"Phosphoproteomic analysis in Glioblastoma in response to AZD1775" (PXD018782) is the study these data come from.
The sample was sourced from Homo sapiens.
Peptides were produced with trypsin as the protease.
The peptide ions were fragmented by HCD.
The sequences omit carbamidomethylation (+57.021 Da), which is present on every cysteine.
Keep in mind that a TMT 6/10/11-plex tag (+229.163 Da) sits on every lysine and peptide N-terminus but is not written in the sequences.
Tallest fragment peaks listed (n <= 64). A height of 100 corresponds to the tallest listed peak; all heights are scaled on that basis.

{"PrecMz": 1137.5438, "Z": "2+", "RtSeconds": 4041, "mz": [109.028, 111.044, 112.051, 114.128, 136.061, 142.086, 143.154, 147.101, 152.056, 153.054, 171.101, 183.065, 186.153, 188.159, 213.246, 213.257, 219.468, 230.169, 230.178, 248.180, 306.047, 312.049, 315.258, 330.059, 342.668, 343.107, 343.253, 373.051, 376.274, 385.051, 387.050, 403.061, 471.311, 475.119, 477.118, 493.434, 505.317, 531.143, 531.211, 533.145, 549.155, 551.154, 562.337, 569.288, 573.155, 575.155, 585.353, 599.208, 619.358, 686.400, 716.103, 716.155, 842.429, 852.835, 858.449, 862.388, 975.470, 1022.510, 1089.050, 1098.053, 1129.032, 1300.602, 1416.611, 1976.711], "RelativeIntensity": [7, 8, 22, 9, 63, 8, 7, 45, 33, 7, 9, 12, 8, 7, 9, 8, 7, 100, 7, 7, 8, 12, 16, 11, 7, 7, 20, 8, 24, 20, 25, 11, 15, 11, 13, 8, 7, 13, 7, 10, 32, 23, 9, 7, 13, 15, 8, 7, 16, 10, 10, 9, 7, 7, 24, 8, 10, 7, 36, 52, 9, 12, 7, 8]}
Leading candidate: IQNTGDYYDLY(+79.97)GGEK
P(correct): 98%
Chemical formula: C93[13C]8H151N20[15N]2O35P | Intensity explained: 29% | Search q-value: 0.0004 | From protein: Tyrosine-protein phosphatase non-receptor type 11 (PTPN11, Q06124) | Residues the ladder does not order: G5-D6, Y7-D9
Peak labels: {"intact tag": 230.169, "y1": 376.274, "b6": 858.449, "b1": 343.253, "a1": 315.258, "y4": 619.358, "b2": 471.311, "b4": 686.400, "y6": 975.470, "y3": 562.337, "precursor-NH3++": 1129.032, "b3": 585.353, "y5": 862.388, "y9": 1416.611, "y2": 505.317}